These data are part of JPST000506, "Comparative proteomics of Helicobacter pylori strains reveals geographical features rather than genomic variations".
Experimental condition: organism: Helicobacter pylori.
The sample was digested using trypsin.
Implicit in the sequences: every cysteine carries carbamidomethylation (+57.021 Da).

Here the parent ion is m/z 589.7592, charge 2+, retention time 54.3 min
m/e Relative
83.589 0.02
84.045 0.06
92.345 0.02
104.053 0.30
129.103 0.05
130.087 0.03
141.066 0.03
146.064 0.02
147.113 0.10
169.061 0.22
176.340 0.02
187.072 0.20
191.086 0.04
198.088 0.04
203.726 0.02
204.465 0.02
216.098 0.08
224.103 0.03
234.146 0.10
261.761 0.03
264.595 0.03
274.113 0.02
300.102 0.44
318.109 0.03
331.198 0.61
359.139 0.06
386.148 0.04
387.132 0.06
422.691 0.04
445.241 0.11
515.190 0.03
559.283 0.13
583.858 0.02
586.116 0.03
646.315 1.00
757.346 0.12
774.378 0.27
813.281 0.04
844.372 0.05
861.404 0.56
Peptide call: EGMSQSNNPSK
Estimated confidence: confident
Theoretical neutral mass: 1177.5034 Da
Precursor mass error: +0.4 ppm
Intensity explained: 90%
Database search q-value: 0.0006
Protein match: Urease subunit beta (ureB, P69996)
Residues: 53-63
Organism: Helicobacter pylori
Measured neutral mass: 1177.504 Da
Residues whose order the peaks leave open: E1-G2
Fragment matches:
84.045,imm(E-18)
104.053,imm(M)
129.103,y1-18
130.087,y1-17
147.113,y1
169.061,b2-18
187.072,b2
198.088,internal-SQ-18
216.098,internal-SQ
234.146,y2
300.102,b3-18
318.109,b3
331.198,y3
387.132,b4-18
422.691,y8-17(2+)
445.241,y4
515.190,b5-18
559.283,y5
646.315,y6
757.346,y7-17
774.378,y7
844.372,y8-17
861.404,y8